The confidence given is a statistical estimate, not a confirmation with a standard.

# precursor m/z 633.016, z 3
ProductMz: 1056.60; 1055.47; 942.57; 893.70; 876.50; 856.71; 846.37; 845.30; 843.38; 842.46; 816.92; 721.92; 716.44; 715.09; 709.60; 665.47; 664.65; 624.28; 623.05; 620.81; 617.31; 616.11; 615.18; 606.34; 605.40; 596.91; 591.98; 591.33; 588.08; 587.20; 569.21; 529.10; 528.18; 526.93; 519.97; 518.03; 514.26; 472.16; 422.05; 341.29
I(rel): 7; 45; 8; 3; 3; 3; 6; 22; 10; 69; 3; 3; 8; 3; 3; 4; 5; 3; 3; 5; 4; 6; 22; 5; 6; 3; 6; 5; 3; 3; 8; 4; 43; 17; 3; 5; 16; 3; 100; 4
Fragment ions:
y8+	842.46
y8++	422.05
y10++	526.93
y11++	591.33
b6+	569.21
b7+	716.44
b8+	845.30
b9+	942.57
b10+	1055.47
b10++	528.18
y8+ 13C	843.38
b8+ 13C	846.37
b10+ 13C	1056.60
Likeliest peptide: ALGVDIFEPIPDDGVVLK (prob. 90%)
PTMs: none
Explained intensity: 72%
Backbone bonds with an ion: 5 of 17
Cleavage: one end was not made by the enzyme
Order taken from the database: A1-I6, P11-K18

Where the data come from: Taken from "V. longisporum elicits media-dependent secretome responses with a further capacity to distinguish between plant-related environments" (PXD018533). Material from Verticillium longisporum was analysed. Conditions of this sample: strain: Vl43; material: culture supernatant (exoproteome); medium: simulated xylem medium; time: 4 days in test medium after 4 days pre-culture. Protease: trypsin. Spectra from LTQ Orbitrap Velos, fragmentation method CID. Fragment m/z values are accurate only to about 0.5.